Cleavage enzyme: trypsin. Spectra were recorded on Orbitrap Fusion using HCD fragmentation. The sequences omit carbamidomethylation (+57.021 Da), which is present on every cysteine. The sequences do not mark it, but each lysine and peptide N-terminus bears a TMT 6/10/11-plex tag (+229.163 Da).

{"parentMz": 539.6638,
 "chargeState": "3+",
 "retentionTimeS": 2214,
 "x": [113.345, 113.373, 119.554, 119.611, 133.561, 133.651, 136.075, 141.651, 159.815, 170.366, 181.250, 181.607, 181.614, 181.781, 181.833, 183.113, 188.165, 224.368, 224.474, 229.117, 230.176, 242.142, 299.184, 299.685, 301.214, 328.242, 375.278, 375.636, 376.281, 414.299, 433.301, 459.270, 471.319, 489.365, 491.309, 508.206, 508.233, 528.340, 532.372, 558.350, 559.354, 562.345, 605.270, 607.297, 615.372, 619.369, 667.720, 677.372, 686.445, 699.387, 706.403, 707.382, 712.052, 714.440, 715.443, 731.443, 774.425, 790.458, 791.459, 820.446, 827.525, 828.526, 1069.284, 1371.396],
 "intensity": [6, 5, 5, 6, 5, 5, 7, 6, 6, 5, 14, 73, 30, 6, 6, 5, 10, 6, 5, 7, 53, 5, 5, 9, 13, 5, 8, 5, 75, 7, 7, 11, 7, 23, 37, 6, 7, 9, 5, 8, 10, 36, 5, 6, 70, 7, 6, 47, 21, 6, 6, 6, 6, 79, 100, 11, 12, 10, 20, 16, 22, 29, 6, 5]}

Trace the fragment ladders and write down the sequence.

The precursor appears at m/z 539.6638 with charge 3+; its neutral mass is 1615.970 Da.

The y ladder begins at 19.018 (water plus a proton) and is read from the C-terminus:
y1 376.281: +357.263 = K(+229.16)
y2 491.309: +115.028 = D
y3 562.345: +71.036 = A
y4 677.372: +115.027 = D
y5 790.458: +113.086 = L/I
How far from the last y ion to MH+? 826.52 = residues not identified by this step

b series read N-terminus first; origin at a proton (1.007):
b1 301.214: +300.207 = A with the terminal +229.16
b2 414.299: +113.085 = L/I
b3 471.319: +57.020 = G
b4 558.350: +87.031 = S
b5 615.372: +57.022 = G
b6 714.440: +99.068 = V
b7 827.525: +113.085 = L/I

Match = ALGSGVIIDADK, mass (calc.) = 1615.955 Da. Note that the steps do not separate L from I.

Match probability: 99%
Fragment assignments:
301.214  b1
376.281  y1
414.299  b2
471.319  b3
491.309  y2
558.350  b4
562.345  y3
615.372  b5
677.372  y4
686.445  a6
714.440  b6
790.458  y5
827.525  b7